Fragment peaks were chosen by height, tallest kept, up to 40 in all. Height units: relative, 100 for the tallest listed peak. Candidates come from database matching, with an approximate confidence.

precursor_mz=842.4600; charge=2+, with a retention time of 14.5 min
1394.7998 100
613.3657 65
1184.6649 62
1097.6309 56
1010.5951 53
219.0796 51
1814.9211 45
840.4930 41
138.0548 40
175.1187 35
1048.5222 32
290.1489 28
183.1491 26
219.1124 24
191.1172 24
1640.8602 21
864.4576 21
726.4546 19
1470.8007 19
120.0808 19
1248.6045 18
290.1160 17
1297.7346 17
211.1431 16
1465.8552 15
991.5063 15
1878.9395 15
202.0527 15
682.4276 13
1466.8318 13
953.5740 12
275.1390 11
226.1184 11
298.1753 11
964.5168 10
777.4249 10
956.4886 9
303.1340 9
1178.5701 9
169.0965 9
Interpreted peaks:
mz,ion
175.1187,y1
290.1489,y2
613.3657,y5
726.4546,y6
840.4930,y7
953.5740,y8
1010.5951,y9
1097.6309,y10
1184.6649,y11
1297.7346,y12
1394.7998,y13
1465.8552,y14
219.0796,b2
290.1160,b3
226.1184,b3-CH4SO
169.0965,int. AP
183.1491,int. PL-CO
211.1431,int. PL
298.1753,int. PLS
ID: AM[Oxidation]APLSSGINLPLLDR (secure)
Intensity explained: 62%
Order not shown by the fragments: A1-M2, P12-L14

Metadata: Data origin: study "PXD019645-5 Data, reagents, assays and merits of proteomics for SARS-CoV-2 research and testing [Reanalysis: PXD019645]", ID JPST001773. Cleaved with trypsin. The experiment used Orbitrap Fusion Lumos as its mass spectrometer.